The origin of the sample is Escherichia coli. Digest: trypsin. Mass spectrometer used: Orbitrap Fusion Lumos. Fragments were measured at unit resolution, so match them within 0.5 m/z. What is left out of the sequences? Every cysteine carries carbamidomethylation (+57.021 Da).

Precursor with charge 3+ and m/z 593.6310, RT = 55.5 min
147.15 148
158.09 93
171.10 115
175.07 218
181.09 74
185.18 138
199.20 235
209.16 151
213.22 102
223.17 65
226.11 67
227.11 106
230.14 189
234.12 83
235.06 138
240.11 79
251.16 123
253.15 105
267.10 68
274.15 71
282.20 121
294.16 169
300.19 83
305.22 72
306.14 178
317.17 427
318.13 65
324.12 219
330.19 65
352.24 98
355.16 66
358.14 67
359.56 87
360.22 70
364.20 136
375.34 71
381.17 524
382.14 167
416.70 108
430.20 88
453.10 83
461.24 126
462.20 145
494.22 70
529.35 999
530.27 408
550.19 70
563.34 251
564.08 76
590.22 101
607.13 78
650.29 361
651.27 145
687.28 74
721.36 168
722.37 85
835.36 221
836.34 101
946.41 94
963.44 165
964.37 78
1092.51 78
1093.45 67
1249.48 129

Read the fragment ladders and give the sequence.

The precursor at m/z 593.6310 with charge 3+ has a neutral mass of 1777.871 Da.

Beginning at water plus a proton (19.018), read the y ions from the C-terminus:
y1 175.07: +156.05 = R
y2 274.15: +99.08 = V
y3 375.34: +101.19 = T
y4 462.20: +86.86 = S
y5 563.34: +101.14 = T
y6 650.29: +86.95 = S
y7 721.36: +71.07 = A
y8 835.36: +114.00 = N
y9 963.44: +128.08 = K/Q
y10 1092.51: +129.07 = E
What is left from the last y ion to MH+: 686.37 = a gap (residues unknown)

b series from the N-terminal end, starting value H+ (1.007):
b2 227.11: +226.10 = a gap that fits E + P, or L/I + L/I (order open)
b3 364.20: +137.09 = H
b? 550.19: +185.99 = a gap that fits W, or A + D, or E + G, or S + V (order open)
b? 687.28: +137.09 = H

Partial sequence: [gap 226.10]H[gap 185.99]HE(K/Q)NASTSTVR.

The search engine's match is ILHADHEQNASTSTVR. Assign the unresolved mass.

226.10: IL, 226.168 by calculation
185.99: AD, 186.064 by calculation
Whole peptide: calculated 1777.871 Da, measured 1777.871.

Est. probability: 99%
Peak annotations: y1-NH3 at 158.09; y1 at 175.07; a2 at 199.20; b2-H2O at 209.16; b2 at 227.11; y2 at 274.15; y5(2+) at 282.20; y3-NH3 at 358.14; b3 at 364.20; y3 at 375.34; y4 at 462.20; b5 at 550.19; y5 at 563.34; y6 at 650.29; y6 isotope at 651.27; b6 at 687.28; y7 at 721.36; y7 isotope at 722.37; y8 at 835.36; y8 isotope at 836.34; y9-NH3 at 946.41; y9 at 963.44; y9 isotope at 964.37; y10 at 1092.51; y10 isotope at 1093.45